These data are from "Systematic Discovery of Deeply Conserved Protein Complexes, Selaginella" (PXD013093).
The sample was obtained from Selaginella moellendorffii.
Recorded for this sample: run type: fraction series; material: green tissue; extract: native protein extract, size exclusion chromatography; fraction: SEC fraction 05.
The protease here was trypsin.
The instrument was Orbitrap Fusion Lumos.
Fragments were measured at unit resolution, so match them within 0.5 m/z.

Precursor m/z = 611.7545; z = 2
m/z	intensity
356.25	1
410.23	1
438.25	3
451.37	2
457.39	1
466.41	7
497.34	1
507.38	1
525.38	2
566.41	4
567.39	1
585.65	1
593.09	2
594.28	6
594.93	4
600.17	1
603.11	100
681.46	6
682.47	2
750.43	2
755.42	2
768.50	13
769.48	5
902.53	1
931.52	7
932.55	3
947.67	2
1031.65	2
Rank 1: QYYSDDFER, probability 0.99
Bond coverage: 5 of 8
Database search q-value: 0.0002
Organism: Selaginella moellendorffii
Stretches of unproven order: Q1-Y2, F7-R9
Peaks accounted for: 438.25 (b3-NH3), 451.37 (y3), 466.41 (y7++), 525.38 (b4-NH3), 566.41 (y4), 567.39 (y4 iso1), 603.11 (precursor-H2O++), 681.46 (y5), 682.47 (y5 iso1), 750.43 (y6-H2O), 755.42 (b6-NH3), 768.50 (y6), 769.48 (y6 iso1), 931.52 (y7), 932.55 (y7 iso1)